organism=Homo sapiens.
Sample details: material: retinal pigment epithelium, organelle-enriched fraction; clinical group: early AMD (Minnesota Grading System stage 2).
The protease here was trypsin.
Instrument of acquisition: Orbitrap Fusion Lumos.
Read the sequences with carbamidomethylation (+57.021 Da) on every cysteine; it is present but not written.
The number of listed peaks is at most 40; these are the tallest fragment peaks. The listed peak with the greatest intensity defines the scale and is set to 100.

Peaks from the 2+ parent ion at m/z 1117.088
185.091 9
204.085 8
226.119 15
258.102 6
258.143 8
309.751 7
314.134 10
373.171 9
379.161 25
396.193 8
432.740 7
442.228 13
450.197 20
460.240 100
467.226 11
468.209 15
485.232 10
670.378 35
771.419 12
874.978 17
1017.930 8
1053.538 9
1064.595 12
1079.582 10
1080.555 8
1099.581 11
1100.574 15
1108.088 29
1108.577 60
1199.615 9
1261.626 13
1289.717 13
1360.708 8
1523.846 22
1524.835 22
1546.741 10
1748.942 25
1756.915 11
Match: QPSTAPQPVKEDIATPLPSEK
Conf.: 0.90
Mods: none; Molecular formula: C98H161N25O34; Calculated mass: 2232.1638 Da; Explained intensity: 68%; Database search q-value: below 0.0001; Source protein: Bridge-like lipid transfer protein family member 1 (BLTP1, Q2LD37); Protein's organism: Homo sapiens; Precursor neutral mass: 2232.161 Da
Matched peaks: internal-PS (185.091) | b2 (226.119) | y2-H2O (258.143) | internal-PSE (314.134) | internal-KED (373.171) | b4-H2O (396.193) | y4-H2O (442.228) | y4 (460.240) | b5-H2O (467.226) | b5-NH3 (468.209) | b5 (485.232) | y6 (670.378) | y7 (771.419) | y16++ (874.978) | y10-NH3 (1053.538) | precursor-H2O++ (1108.088) | precursor-NH3++ (1108.577) | y11 (1199.615) | y14 (1523.846) | y16 (1748.942) | b17-NH3 (1756.915)